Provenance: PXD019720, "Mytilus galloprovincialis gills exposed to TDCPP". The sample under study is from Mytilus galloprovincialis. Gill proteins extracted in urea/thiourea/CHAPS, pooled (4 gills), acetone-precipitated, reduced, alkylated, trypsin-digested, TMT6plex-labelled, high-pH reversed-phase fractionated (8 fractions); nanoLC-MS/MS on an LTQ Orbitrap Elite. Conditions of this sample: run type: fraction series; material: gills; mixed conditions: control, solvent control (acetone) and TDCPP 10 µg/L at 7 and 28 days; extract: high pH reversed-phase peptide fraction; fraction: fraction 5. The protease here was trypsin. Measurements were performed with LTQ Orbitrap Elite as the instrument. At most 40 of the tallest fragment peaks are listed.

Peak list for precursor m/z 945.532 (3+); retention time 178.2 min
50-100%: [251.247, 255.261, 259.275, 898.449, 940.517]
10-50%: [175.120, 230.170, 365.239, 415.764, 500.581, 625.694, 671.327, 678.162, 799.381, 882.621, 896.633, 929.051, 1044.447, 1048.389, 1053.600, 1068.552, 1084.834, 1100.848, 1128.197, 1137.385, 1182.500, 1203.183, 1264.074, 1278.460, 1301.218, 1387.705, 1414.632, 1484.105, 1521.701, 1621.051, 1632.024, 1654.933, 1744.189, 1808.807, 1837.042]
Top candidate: [+229.1629]-YYDQVVAIENK[+229.1629]LPIAENQIR (confidence 90%)
Calculated monoisotopic mass: 2833.5744 Da
Explained intensity: 34%
Cleavages seen: 7 of 19
Source protein: Programmed cell death 6-interacting protein (MGAL_10B068196, A0A8B6D9E3)
Taxon: Mytilus galloprovincialis
Stretches of unproven order: Y1-D3, V6-A7, I8-K11, P13-I19
Assigned peaks: 175.120 [y1], 940.517 [y8], 1053.600 [y9], 671.327 [b3], 799.381 [b4], 898.449 [b5], 1068.552 [b7], 365.239 [a1], 230.170 [whole tag]